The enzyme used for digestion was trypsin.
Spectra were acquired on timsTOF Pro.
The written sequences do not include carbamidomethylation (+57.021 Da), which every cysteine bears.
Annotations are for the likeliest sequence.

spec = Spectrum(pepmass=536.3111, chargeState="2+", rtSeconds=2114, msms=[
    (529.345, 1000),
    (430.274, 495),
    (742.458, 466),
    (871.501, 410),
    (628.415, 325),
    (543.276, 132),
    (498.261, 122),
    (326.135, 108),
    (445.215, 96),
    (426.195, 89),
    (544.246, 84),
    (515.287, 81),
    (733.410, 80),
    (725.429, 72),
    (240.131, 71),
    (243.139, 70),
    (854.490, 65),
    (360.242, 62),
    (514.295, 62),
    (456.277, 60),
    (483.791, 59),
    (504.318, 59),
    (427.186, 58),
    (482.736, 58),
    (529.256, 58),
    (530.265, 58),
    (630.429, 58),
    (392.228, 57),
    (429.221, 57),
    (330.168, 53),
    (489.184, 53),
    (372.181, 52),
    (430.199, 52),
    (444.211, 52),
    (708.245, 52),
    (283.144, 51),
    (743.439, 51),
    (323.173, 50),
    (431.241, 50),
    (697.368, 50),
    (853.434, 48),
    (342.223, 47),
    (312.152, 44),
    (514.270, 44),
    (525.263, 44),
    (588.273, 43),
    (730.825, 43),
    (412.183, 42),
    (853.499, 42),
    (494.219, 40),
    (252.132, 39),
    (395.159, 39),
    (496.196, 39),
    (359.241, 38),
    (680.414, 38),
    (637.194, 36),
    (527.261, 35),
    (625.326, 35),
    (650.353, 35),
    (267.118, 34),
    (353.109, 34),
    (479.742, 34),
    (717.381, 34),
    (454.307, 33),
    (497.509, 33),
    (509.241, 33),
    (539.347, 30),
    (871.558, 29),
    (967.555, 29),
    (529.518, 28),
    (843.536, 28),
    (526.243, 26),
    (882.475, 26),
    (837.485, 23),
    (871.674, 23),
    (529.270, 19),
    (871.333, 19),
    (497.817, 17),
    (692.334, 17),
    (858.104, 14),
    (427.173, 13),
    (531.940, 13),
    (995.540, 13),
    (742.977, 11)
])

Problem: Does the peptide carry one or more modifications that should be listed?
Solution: No, none.

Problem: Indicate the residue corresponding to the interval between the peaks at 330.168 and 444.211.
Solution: The gap amounts to 114.043; the matching residue is asparagine (N) at residue mass 114.043.

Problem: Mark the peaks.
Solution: 359.241 [y3]; 430.274 [y4]; 529.345 [y5]; 628.415 [y6]; 742.458 [y7]; 871.501 [y8]; 330.168 [b3]; 444.211 [b4]; 543.276 [b5]; 725.429 [y7-NH3]; 853.499 [y8-H2O]; 967.555 [y9-NH3]; 483.791 [y9-H2O++]; 312.152 [b3-H2O]; 426.195 [b4-H2O]; 427.186 [b4-NH3]; 525.263 [b5-H2O]; 526.243 [b5-NH3]; 625.326 [b6-NH3]; 515.287 [a5]

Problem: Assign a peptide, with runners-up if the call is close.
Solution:
1. SLENVVALAR (confident)